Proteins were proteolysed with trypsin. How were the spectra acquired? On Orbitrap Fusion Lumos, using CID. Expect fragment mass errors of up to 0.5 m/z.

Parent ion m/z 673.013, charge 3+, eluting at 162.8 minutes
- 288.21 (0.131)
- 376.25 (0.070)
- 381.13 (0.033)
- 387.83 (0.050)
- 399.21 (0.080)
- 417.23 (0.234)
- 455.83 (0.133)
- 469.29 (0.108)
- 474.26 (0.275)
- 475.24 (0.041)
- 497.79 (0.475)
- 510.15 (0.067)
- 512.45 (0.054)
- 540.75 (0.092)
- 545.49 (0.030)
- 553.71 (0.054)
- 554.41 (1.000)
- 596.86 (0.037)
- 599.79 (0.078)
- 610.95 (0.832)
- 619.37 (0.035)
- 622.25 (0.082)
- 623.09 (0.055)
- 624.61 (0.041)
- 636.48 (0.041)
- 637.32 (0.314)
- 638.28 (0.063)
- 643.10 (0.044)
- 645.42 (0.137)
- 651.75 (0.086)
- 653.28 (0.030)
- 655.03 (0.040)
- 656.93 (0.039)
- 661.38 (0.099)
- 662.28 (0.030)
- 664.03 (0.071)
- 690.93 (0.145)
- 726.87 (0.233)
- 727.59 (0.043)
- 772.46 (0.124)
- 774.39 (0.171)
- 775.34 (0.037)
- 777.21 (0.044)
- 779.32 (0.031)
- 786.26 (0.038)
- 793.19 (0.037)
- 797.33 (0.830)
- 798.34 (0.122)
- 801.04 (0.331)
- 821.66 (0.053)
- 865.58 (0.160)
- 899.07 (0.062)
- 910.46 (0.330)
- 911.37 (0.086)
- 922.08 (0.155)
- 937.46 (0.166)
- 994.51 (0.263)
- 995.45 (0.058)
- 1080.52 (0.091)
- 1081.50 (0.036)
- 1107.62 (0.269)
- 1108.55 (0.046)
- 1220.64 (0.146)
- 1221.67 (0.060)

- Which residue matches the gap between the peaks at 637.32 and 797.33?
  Gap of 160.01 observed, consistent with residue mass 160.03 for cysteine (C) with carbamidomethylation.

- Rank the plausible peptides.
  1. (tmt)-SSQELYGLIC(cam)YGELR (secure)

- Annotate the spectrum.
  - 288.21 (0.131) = y2
- 376.25 (0.070) = a2
- 381.13 (0.033) = unknown
- 387.83 (0.050) = unknown
- 399.21 (0.080) = y3-H2O or y6²⁺
- 417.23 (0.234) = y3
- 455.83 (0.133) = y7²⁺
- 469.29 (0.108) = b6²⁺
- 474.26 (0.275) = y4
- 475.24 (0.041) = y4 M+1
- 497.79 (0.475) = b7²⁺
- 510.15 (0.067) = unknown
- 512.45 (0.054) = y8²⁺
- 540.75 (0.092) = y9²⁺
- 545.49 (0.030) = unknown
- 553.71 (0.054) = unknown
- 554.41 (1.000) = b8²⁺
- 596.86 (0.037) = unknown
- 599.79 (0.078) = unknown
- 610.95 (0.832) = b9²⁺
- 619.37 (0.035) = y5-H2O
- 622.25 (0.082) = y10²⁺
- 623.09 (0.055) = unknown
- 624.61 (0.041) = unknown
- 636.48 (0.041) = unknown
- 637.32 (0.314) = y5
- 638.28 (0.063) = y5 M+1
- 643.10 (0.044) = unknown
- 645.42 (0.137) = unknown
- 651.75 (0.086) = unknown
- 653.28 (0.030) = unknown
- 655.03 (0.040) = unknown
- 656.93 (0.039) = unknown
- 661.38 (0.099) = b4
- 662.28 (0.030) = b4 M+1
- 664.03 (0.071) = unknown
- 690.93 (0.145) = b10²⁺
- 726.87 (0.233) = unknown
- 727.59 (0.043) = unknown
- 772.46 (0.124) = b11²⁺
- 774.39 (0.171) = b5
- 775.34 (0.037) = b5 M+1
- 777.21 (0.044) = unknown
- 779.32 (0.031) = y6-H2O
- 786.26 (0.038) = unknown
- 793.19 (0.037) = unknown
- 797.33 (0.830) = y6
- 798.34 (0.122) = y6 M+1
- 801.04 (0.331) = b12²⁺
- 821.66 (0.053) = unknown
- 865.58 (0.160) = b13²⁺
- 899.07 (0.062) = unknown
- 910.46 (0.330) = y7
- 911.37 (0.086) = y7 M+1
- 922.08 (0.155) = b14²⁺
- 937.46 (0.166) = b6
- 994.51 (0.263) = b7
- 995.45 (0.058) = b7 M+1
- 1080.52 (0.091) = y9
- 1081.50 (0.036) = y9 M+1
- 1107.62 (0.269) = b8
- 1108.55 (0.046) = b8 M+1
- 1220.64 (0.146) = b9
- 1221.67 (0.060) = b9 M+1

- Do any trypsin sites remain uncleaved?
  No, none.